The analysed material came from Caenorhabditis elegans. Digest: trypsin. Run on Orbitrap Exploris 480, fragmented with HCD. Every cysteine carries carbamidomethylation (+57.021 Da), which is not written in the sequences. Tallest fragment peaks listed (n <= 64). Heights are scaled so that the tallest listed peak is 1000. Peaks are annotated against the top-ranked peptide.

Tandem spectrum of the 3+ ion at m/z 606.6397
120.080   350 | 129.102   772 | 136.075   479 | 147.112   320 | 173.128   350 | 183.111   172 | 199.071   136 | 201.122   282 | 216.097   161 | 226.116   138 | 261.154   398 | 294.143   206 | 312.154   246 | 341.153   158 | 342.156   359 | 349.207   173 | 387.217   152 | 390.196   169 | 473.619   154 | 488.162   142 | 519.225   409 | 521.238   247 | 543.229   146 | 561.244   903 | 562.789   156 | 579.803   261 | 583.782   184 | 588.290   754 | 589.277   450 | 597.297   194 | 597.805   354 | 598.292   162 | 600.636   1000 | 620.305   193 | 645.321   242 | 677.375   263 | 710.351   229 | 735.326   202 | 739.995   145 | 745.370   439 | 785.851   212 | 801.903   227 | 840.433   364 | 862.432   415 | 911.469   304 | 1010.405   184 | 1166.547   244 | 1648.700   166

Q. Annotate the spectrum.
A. 129.102 (y(1)-H2O), 147.112 (y(1)), 199.071 (b(2)-NH3), 216.097 (b(2)), 261.154 (y(2)), 312.154 (b(3)-NH3), 390.196 (y(3)), 521.238 (y(4)), 600.636 (precursor-H2O^3+), 620.305 (y(5)), 645.321 (y(11)^2+), 745.370 (y(13)^2+), 801.903 (y(14)^2+), 862.432 (y(7))

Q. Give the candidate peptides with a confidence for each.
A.
1. QSLAENQGKLEVMENK (99%)

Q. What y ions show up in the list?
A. y1, y2, y3, y4, y5, y7, y11, y13 and y14.

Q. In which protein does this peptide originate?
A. Kinesin motor domain-containing protein (klp-18, G5EBX0), residues 836 to 851; number of other genes with the same peptide: 1.

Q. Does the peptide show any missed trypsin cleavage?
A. The enzyme failed to cut after K9, giving a count of 1.